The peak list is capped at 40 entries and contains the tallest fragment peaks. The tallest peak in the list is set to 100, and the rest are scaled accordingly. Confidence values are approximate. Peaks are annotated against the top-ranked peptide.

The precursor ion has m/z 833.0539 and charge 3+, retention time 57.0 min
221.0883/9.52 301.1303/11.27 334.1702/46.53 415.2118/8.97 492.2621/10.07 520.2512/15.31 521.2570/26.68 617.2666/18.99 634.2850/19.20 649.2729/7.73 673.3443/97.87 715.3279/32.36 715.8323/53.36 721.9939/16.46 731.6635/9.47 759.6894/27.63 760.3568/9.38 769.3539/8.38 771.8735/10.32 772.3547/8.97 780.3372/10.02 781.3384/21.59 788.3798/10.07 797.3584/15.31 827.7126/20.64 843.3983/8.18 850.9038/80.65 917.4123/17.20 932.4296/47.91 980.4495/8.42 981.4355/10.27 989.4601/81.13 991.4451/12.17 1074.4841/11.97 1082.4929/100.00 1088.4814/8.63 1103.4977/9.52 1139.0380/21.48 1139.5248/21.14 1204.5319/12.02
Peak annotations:
221.0883	b(2)
334.1702	b(3)
520.2512	b(4)
617.2666	b(5)-NH3
634.2850	b(5)
673.3443	y(6)
715.3279	y(12)++
715.8323	y(12)++ isotope
721.9939	y(18)+++
759.6894	y(19)+++
771.8735	y(13)++
780.3372	b(6)-NH3
788.3798	y(7)
797.3584	b(6)
850.9038	y(15)++
917.4123	y(8)
932.4296	y(16)++
980.4495	y(17)-H2O++
989.4601	y(17)++
1082.4929	y(18)++
1103.4977	y(9)
1139.0380	y(19)++
1204.5319	y(10)
Peptide: GYIWNYGTLPQTWEDPGEKDK (secure, 99%)
PTMs: none
Calculated monoisotopic mass: 2496.1598 Da
Matched intensity: 78%
Bonds covered: 12 of 20
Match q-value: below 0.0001
Neutral mass: 2496.140 Da
Residues the ladder does not order: G1-Y2, G7-T8, P10-Q11, P16-K21

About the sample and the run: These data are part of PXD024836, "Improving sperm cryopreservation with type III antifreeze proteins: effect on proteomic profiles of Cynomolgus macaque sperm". The sample: organism: Macaca fascicularis; material: sperm. Protease for the digest: trypsin. Which instrument? timsTOF Pro.